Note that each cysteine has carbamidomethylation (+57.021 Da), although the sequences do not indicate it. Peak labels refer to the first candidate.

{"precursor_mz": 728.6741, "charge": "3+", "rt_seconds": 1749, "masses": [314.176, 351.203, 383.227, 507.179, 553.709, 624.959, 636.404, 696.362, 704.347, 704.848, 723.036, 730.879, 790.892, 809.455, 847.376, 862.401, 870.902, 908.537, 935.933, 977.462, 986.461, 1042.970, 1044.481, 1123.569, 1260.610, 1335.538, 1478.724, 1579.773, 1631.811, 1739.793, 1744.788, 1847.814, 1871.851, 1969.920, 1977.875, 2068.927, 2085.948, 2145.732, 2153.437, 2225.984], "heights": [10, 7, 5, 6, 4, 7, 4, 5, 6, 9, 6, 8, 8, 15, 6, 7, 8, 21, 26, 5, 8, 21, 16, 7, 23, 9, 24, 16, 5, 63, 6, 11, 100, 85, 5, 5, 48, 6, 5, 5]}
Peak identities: y5 at 636.40; y6++ +E at 383.23; y9 +DNE at 1123.57; y10 +H at 1260.61; y11++ +F at 704.35; y12 +A at 1478.72; y13 +T at 1579.77; y14 +C at 1739.79; y15++ +M at 935.93; y16 +V at 1969.92; y17++ +D at 1042.97; b3 +VDV at 314.18; y11++ 13C at 704.85
ID: VDVMCTAFHDNEETFLKK
Confidence: confident
Chemical formula: C95H146N24O31S2; Monoisotopic mass: 2183.0027 Da; Backbone bonds with an ion: 11 of 17; Protein match: Albumin (ALB, P02768); Location: 144-161; Protein's organism: Homo sapiens; Cleavage: one end was not made by the enzyme

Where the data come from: In terms of species, the sample is from Homo sapiens. Leaflet tissue homogenised in T-PER with protease inhibitors, acetone precipitation, urea, DTT/iodoacetamide, trypsin digestion, C18 ZipTip desalting; nanoUHPLC C18 (Bruker Fifteen column), timsTOF Pro DDA-PASEF, positive mode. The sample was digested using trypsin.